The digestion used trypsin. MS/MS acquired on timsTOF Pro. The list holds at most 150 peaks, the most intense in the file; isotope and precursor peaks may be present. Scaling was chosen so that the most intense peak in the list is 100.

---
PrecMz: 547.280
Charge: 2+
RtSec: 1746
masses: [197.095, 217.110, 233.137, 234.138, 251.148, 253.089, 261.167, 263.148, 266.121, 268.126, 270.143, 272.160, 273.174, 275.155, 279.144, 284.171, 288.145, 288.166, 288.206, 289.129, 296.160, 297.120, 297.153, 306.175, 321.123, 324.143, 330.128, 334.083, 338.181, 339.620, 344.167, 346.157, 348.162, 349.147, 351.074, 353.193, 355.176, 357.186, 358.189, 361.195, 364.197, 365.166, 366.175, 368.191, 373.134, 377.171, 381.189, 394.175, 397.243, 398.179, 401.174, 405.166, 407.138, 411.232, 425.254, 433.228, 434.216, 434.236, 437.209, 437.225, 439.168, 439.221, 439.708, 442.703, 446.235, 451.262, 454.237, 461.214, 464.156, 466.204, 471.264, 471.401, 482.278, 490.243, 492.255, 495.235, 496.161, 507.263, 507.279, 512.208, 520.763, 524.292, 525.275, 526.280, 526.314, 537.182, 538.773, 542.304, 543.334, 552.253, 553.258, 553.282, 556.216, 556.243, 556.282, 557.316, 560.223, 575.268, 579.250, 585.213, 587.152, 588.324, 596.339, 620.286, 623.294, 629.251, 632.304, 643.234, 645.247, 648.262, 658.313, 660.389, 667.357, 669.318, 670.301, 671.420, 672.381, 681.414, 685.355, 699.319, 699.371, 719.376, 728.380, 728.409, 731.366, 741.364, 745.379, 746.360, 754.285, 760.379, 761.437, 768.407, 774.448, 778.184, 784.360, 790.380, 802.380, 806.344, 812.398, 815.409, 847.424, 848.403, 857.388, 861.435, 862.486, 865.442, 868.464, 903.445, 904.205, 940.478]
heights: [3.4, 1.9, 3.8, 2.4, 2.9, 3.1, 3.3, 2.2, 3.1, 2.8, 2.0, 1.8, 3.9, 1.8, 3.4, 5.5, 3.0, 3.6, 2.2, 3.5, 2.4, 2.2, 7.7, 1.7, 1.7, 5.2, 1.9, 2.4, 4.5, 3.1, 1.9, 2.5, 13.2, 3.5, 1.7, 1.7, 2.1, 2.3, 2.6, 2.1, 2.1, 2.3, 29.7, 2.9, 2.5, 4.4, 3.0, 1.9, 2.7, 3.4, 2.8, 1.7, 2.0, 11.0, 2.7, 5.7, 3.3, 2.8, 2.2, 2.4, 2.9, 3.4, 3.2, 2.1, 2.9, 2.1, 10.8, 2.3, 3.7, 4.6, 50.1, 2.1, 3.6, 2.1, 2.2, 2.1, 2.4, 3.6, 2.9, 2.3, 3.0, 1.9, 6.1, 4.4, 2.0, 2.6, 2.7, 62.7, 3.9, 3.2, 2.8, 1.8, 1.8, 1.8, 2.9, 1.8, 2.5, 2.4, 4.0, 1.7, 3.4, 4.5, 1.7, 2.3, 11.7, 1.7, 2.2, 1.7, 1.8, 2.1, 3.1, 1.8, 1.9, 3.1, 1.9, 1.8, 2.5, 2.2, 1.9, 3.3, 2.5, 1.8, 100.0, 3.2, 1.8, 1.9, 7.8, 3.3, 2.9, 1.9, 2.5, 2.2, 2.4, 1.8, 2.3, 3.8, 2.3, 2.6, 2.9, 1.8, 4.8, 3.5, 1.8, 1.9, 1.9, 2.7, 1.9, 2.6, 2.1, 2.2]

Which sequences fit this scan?
#1 DLHWAPGAAR, high, 99%

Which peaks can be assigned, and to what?
internal LH	251.148
y6-NH3 2+	263.148
internal APGA	297.153
internal HW	324.143
a3	338.181
b3-H2O	348.162
internal WAP	355.176
y4-NH3	357.186
b3	366.175
y8 2+	433.228
internal LHW	437.225
y5-NH3	454.237
y5	471.264
y6-NH3	525.275
y6-NH3 isotope	526.280
precursor-NH3 2+	538.773
y6	542.304
b4	552.253
b5	623.294
y7	728.380
b8	848.403
y8	865.442

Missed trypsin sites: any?
The peptide contains none.

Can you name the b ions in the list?
b3, b4, b5 and b8.